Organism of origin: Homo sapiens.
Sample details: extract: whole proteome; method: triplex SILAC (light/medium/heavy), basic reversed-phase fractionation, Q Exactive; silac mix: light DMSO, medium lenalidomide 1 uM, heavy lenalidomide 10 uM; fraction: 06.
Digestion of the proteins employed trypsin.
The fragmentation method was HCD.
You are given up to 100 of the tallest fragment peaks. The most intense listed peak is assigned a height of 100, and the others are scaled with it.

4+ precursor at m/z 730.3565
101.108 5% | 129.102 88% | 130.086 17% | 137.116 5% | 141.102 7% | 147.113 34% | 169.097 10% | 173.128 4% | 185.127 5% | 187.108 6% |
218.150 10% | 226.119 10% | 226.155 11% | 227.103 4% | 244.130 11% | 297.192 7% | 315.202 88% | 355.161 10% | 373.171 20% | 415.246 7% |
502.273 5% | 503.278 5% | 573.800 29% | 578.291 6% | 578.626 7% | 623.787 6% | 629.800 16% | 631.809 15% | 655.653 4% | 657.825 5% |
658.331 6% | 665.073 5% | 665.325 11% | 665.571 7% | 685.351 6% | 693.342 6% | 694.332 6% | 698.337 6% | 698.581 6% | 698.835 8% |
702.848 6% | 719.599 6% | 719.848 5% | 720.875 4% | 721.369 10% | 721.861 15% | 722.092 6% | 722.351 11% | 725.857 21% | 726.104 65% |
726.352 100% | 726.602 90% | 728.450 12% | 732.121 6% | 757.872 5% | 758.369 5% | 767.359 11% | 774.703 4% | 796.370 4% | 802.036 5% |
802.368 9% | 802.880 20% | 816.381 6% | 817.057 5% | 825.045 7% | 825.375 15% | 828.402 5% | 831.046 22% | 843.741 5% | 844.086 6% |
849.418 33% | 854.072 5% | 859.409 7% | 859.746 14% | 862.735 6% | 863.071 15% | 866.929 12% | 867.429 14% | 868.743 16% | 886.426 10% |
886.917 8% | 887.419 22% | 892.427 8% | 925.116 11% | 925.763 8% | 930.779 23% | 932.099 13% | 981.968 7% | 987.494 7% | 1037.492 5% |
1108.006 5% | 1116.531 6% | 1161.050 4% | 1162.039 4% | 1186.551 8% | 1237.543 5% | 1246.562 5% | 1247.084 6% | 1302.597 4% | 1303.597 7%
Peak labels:
147.113 → y1 +K
218.150 → y2 +A
315.202 → y3 +P
573.800 → y10 2+
702.848 → y12 2+ +EE
767.359 → y13 2+ +E
802.880 → y14 2+ +A
866.929 → y15 2+ +K
578.291 → y15 3+
981.968 → y17 2+ +TE
1161.050 → y20 2+ +TEQ
817.057 → y21 3+ +K
849.418 → y22 3+ +P
892.427 → y23 3+ +E
930.779 → y24 3+ +D
698.337 → y24 4+
244.130 → b2 +KD
373.171 → b3 +E
828.402 → b7
1186.551 → b10 +QTE
657.825 → b11 2+ +K
693.342 → b12 2+ +A
757.872 → b13 2+ +E
886.917 → b15 2+ +EE
802.036 → b20 3+
831.046 → b21 3+ +S
1302.597 → b22 2+ +L
868.743 → b22 3+
129.102 → y1-H2O
130.086 → y1-NH3
297.192 → y3-H2O
629.800 → y11-NH3 2+
694.332 → y12-NH3 2+
758.369 → y13-H2O 2+
1037.492 → y18-NH3 2+
226.119 → b2-H2O
227.103 → b2-NH3
355.161 → b3-H2O
1237.543 → b21-NH3 2+
101.108 → a1
725.857 → precursor-H2O 4+
726.104 → precursor-NH3 4+
141.102 → int(PA-CO)
169.097 → int(PA)
226.155 → int(PK)
685.351 → int(PKTEQT)
578.626 → y15 3+ 13C
658.331 → b11 2+ 13C
726.352 → precursor-NH3 4+ 13C
726.602 → precursor-NH3 4+ 13C2
802.368 → b20 3+ 13C
867.429 → y15 2+ 13C
Candidate: KDEPKTEQTEKAEEETRMENSLPAK (confident)
Modifications: none
Calculated monoisotopic mass: 2917.3975 Da
Mass error: -0.2 ppm
Backbone bonds with an ion: 17 of 24
Species: Homo sapiens
Observed mass: 2917.397 Da
Order not fixed by the main ion series: T6-E7, T9-E10, T16-N20